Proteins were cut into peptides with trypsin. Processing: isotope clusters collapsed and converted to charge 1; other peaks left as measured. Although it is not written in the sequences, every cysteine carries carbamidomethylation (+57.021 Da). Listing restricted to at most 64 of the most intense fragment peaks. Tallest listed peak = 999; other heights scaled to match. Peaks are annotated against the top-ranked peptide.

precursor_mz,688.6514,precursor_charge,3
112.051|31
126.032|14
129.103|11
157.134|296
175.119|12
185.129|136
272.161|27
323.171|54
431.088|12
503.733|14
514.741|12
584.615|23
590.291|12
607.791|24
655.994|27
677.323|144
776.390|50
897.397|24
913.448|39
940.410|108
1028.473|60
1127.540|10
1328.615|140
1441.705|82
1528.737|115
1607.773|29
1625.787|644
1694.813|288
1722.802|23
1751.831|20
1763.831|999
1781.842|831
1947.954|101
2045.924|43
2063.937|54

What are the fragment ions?
y17-H3PO4 (1781.842), y15 (1625.787), a2 (157.134), y16-H3PO4 (1694.813), y6 (677.323), y12 (1328.615), b2 (185.129), y14 (1528.737), y17++ (940.410), y13 (1441.705), y9 (1028.473), prec (2063.937), y7 (776.390), y8 (913.448), y15-H2O (1607.773), prec-H3PO4+++ (655.994), b3 (272.161), y11++ (607.791), y1 (175.119), y5 (590.291), y9++ (514.741), y10 (1127.540)

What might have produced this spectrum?
ALSS(ph)PSLNSVDHVSTQGER
How sure: probable, 95%

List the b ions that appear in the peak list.
b2 and b3.

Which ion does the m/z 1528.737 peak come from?
The peak at m/z 1528.737 is y14: the last 14 residues (SLNSVDHVSTQGER), charge 1+.